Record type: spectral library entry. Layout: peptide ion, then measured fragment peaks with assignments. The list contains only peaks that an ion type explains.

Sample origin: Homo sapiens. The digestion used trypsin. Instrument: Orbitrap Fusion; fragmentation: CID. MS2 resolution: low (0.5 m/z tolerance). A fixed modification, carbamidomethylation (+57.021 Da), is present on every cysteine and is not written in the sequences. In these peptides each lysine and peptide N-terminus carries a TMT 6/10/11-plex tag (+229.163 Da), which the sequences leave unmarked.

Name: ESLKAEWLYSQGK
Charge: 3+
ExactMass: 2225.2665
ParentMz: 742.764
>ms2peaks
	[376.25, 20%] "y1"
	[433.39, 18%] "y2"
	[458.98, 11%] "b4++"
	[558.92, 71%] "b6++"
	[561.39, 16%] "y3"
	[620.26, 8%] "y8++"
	[646.99, 7%] "y9-H2O++"
	[648.36, 42%] "y4"
	[649.49, 9%] "y4 M+1"
	[651.92, 83%] "b7++"
	[708.40, 100%] "b8++"
	[790.12, 53%] "b9++"
	[811.34, 44%] "y5"
	[812.51, 19%] "y5 M+1"
	[833.60, 25%] "b10++"
	[897.69, 7%] "b11++"
	[916.36, 8%] "b4"
	[934.48, 32%] "y12++"
END
Estimated confidence: very high